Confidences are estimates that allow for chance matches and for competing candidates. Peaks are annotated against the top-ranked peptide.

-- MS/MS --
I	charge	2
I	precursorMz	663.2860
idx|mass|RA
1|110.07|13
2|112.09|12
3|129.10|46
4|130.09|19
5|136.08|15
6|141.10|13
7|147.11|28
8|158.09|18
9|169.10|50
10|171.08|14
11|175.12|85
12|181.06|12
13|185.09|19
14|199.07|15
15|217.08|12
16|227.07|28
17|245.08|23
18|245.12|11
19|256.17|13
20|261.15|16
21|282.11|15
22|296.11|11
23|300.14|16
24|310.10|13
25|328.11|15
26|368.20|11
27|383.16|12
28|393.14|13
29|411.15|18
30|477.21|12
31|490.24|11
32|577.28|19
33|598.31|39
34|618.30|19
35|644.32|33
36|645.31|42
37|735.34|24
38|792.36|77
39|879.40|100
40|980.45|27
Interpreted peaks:
Imm-R-NH3 112.09
y1-NH3 158.09
y1 175.12
a2 217.08
b2-H2O 227.07
b2 245.08
b3-H2O 328.11
y3 490.24
y4 577.28
y6 735.34
y7 792.36
y8 879.40
y9 980.45
Proposed peptides: {"EDTTSGGTSWER": "almost certain, 99%"}
Modified residues: none; Share of listed intensity explained: 46%; Backbone bonds with an ion: 8 of 11; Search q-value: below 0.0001; Protein's organism: Neurospora crassa; Order taken from the database: E1-D2, G7-T8, W10-E11

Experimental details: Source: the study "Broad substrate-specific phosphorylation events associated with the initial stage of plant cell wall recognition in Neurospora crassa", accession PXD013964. Taxonomy: Neurospora crassa. The sample: strain: FGSC 2489; genotype: wild type; medium: Vogel's salts, pre-grown on 2% sucrose; treatment: cellobiose; dose: 0.5%; time: 2 minute. Digestion: trypsin. Instrument of acquisition: Q Exactive.